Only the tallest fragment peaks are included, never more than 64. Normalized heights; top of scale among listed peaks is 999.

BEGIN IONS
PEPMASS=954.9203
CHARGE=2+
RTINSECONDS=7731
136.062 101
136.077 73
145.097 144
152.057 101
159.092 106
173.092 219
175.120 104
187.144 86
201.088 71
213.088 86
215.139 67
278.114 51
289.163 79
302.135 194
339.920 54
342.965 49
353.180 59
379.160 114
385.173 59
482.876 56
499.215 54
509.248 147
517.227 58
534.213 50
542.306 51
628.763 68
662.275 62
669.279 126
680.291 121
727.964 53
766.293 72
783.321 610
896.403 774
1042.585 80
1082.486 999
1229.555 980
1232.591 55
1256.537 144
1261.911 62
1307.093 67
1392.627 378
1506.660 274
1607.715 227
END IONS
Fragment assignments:
m/z 175.12: y1+ +R
m/z 289.16: y2+ +N
m/z 509.25: y4+ +GY
m/z 669.28: y5+ +C(cam)
m/z 783.32: y6+ +N
m/z 896.40: y7+ +L
m/z 1082.49: y8+ +W
m/z 1229.56: y9+ +F
m/z 1392.63: y10+ +Y
m/z 1506.66: y11+ +N
m/z 1607.72: y12+ +T
m/z 173.09: b2+ +TA
m/z 302.14: b3+ +E
m/z 517.23: b5+ +TN
m/z 680.29: b6+ +Y
m/z 766.29: y6-NH3+
m/z 385.17: b4-H2O+
m/z 499.22: b5-H2O+
m/z 662.28: b6-H2O+
m/z 145.10: a2+
m/z 201.09: internal AE
m/z 278.11: internal NY
m/z 379.16: internal TNY
m/z 136.08: Y immonium
m/z 159.09: W immonium
Best hit: TAETNYFWLNC(cam)GYNR
Estimated confidence: very high
Alternative assignments: none
Modified residues: carbamidomethylation on C11
Chemical formula: C85H117N23O26S
Monoisotopic mass: 1907.8261 Da
Share of listed intensity explained: 83%
Backbone bonds with an ion: 12 of 14
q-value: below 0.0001
Observed mass: 1907.826 Da
Residues the ladder does not order: T1-A2, G12-Y13

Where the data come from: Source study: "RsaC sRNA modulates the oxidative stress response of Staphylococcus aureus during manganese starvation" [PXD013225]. This one is from Staphylococcus aureus. Conditions of this sample: material: cytoplasmic proteins; method: label-free nanoLC-MS/MS. Digestion protease: trypsin.